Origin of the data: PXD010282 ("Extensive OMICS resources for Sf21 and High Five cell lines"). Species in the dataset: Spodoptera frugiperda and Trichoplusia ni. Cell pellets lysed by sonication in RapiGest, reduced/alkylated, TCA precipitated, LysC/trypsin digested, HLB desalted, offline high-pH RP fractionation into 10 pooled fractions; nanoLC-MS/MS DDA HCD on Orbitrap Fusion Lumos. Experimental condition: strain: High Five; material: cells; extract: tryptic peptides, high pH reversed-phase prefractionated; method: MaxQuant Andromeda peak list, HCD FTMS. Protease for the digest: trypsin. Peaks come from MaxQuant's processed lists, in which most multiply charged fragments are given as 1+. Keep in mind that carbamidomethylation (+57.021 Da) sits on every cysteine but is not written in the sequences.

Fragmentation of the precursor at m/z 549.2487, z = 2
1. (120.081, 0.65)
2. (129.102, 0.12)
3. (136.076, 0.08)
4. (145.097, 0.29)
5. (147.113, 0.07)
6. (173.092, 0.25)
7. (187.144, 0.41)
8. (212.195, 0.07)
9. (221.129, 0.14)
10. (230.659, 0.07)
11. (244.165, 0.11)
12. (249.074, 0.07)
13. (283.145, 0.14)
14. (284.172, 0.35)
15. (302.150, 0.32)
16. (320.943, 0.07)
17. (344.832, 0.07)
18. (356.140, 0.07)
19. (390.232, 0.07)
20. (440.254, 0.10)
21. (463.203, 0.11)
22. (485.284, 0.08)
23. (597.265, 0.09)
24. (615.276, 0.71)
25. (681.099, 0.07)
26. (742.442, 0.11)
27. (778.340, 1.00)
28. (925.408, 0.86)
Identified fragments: 147.113 = y1 +K, 284.172 = y2 +H, 615.276 = y5 +TDD, 778.340 = y6 +Y, 925.408 = y7 +F, 463.203 = y7(2+), 173.092 = b2 +AT, 129.102 = y1-H2O, 597.265 = y5-H2O, 302.150 = b3-H2O, 145.097 = a2, 120.081 = imm F, 136.076 = imm Y
Likeliest peptide: ATFYTDDHK [99%]
Mods: none
Chemical formula: C49H68N12O17
Theoretical neutral mass: 1096.4825 Da
Error: +0.3 ppm
Explained intensity: 75%
Cleavages seen: 5 of 8
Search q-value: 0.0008
Residues whose order the peaks leave open: A1-T2, T5-D7